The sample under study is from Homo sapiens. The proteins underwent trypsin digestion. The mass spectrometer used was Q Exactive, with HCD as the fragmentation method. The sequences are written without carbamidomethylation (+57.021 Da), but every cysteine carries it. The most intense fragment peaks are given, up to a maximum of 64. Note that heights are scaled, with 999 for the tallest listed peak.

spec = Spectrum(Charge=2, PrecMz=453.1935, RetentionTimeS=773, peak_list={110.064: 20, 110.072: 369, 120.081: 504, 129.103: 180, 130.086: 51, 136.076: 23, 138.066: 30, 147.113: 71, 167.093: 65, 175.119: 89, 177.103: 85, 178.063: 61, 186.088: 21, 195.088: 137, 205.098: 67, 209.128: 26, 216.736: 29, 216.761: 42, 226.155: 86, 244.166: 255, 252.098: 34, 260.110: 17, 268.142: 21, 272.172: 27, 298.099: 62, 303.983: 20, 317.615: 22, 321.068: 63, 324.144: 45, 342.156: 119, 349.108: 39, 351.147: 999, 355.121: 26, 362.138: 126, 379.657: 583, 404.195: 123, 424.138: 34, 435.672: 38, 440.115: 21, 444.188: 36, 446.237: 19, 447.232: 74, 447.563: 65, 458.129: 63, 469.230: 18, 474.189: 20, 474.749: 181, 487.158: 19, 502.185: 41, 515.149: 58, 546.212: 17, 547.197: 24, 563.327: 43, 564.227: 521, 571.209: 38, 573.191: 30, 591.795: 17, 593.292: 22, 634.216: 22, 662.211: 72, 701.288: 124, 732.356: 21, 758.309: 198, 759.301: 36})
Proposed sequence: FGHCCPK - 99%
Error: +4.5 ppm
Matched intensity: 79%
Bond coverage: 6 of 6
Protein match: Adenylosuccinate lyase (ADSL, P30566)
Protein positions: 95-101
Specificity: one end was not made by the enzyme
Residues whose order the peaks leave open: none
Annotated peaks:
351.147: y5^2+
379.657: y6^2+
564.227: y4
120.081: F immonium
110.072: H immonium
244.166: y2
758.309: y6
129.103: y1-18
195.088: GH internal
701.288: y5
404.195: y3
342.156: b3
226.155: y2-18
177.103: a2
662.211: b5
147.113: y1
205.098: b2
167.093: GH-28 internal
458.129: HCC internal
321.068: CC internal
298.099: HC internal
515.149: GHCC internal
130.086: y1-17
324.144: b3-18
502.185: b4
444.188: p-18^2+
355.121: GHC internal
547.197: y4-17
474.189: a4